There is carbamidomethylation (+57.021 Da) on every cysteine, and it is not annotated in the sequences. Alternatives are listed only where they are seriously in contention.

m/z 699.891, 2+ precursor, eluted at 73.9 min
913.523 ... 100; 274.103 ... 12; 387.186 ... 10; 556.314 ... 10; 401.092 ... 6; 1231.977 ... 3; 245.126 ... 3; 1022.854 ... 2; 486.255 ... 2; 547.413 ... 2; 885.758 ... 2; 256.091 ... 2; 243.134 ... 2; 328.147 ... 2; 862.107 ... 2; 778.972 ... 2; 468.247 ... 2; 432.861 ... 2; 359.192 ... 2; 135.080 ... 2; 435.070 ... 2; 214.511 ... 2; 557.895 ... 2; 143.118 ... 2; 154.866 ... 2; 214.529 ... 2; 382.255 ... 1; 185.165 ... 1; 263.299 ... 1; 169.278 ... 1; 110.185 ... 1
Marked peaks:
| m/z | ion |
|---|---|
| 913.523 | y8 |
| 274.103 | b3 |
| 387.186 | b4 |
| 556.314 | y5 |
| 245.126 | int PF |
| 486.255 | b5 |
| 256.091 | b3-H2O |
| 243.134 | int EL |
| 468.247 | b5-H2O |
| 359.192 | a4 |
Match: GSELVPFIPINGR
Posterior probability: 0.90
Elemental formula: C64H103N17O18
Measured neutral mass: 1397.767 Da
Order not shown by the fragments: G1-E3, P6-I8, P9-R13

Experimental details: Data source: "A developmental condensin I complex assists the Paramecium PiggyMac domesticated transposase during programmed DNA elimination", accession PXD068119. organism=Paramecium tetraurelia. Proteolysis was carried out with trypsin. Measured on timsTOF Pro 2.